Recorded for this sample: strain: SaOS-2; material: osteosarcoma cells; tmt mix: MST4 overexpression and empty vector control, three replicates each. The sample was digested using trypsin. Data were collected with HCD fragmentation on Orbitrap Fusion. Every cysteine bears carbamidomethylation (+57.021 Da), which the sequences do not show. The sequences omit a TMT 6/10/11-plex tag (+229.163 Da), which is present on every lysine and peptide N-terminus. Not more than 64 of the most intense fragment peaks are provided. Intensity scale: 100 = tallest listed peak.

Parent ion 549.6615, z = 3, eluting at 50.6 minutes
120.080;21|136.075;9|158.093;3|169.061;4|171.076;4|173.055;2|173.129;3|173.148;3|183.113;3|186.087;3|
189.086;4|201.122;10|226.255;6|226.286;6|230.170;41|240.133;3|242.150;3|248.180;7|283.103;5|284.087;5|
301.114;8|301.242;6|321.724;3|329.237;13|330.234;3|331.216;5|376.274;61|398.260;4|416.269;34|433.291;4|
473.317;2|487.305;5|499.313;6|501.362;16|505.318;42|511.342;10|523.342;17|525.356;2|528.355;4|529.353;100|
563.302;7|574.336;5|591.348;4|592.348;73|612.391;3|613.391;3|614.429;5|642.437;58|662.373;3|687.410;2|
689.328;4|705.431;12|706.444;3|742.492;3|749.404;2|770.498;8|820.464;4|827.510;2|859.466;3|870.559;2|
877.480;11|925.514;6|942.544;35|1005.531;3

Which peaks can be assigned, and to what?
- int QG-CO, 158.093
- int GD, 173.055
- int SL-CO, 173.129
- int SL-H2O, 183.113
- int QG, 186.087
- int SL, 201.122
- cleaved tag, 230.170
- int LQ, 242.150
- int QGD, 301.114
- a1, 301.242
- b1, 329.237
- y1, 376.274
- b2-H2O, 398.260
- b2, 416.269
- y2-H2O, 487.305
- a3, 501.362
- y2, 505.318
- b3-H2O, 511.342
- b3, 529.353
- y3-H2O, 574.336
- y3, 592.348
- b4, 642.437
- y4, 705.431
- b5, 770.498
- y5, 820.464
- b6, 827.510
- y6-H2O, 859.466
- y6, 877.480
- b7-NH3, 925.514
- b7, 942.544
- y7, 1005.531

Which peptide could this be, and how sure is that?
* VSLLQGDLSEK 99%